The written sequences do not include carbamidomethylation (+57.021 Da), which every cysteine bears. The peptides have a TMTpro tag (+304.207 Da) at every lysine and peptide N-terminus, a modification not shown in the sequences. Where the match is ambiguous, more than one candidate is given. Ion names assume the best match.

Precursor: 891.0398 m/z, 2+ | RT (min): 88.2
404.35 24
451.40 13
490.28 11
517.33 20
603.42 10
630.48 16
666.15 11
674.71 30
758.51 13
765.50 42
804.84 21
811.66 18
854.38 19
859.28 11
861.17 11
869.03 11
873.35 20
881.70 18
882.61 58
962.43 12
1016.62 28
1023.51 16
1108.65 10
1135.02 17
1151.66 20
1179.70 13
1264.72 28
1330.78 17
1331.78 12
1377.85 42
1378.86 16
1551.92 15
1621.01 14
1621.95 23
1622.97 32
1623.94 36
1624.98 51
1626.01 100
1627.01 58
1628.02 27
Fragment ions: y_1 = 451.40 | y_4 = 765.50 | y_6 = 1023.51 | y_7 = 1151.66 | y_8 = 1264.72 | y_9 = 1377.85 | b_1 = 404.35 | b_2 = 517.33 | b_3 = 630.48 | b_4 = 758.51 | b_6 = 1016.62 | b_9 = 1330.78 | b_9^2+ = 666.15 | b_9 13C = 1331.78 | y_9 13C = 1378.86
Sequence: VLLQEEGTRK (prob. 0.99)
Modifications: only the fixed ones
Cleavages seen: 6 of 9
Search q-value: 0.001
From protein: Desmoplakin (DSP, P15924)
Protein positions: 1176-1185
Observed mass: 1780.065 Da
Order not shown by the fragments: G7-R9

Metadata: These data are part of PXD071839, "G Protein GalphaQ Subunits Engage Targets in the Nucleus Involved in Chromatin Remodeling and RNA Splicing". The sample was obtained from Homo sapiens. The sample: strain: HEK293A; material: cells; extract: streptavidin pulldown of biotinylated proteins; multiplexed conditions: Galphaq(Q209L)-TurboID, Galphaq(wild type)-TurboID, TurboID-CaaX control. The protease used was trypsin. Data were collected with CID fragmentation on Orbitrap Fusion. Fragment tolerance: 0.5 m/z.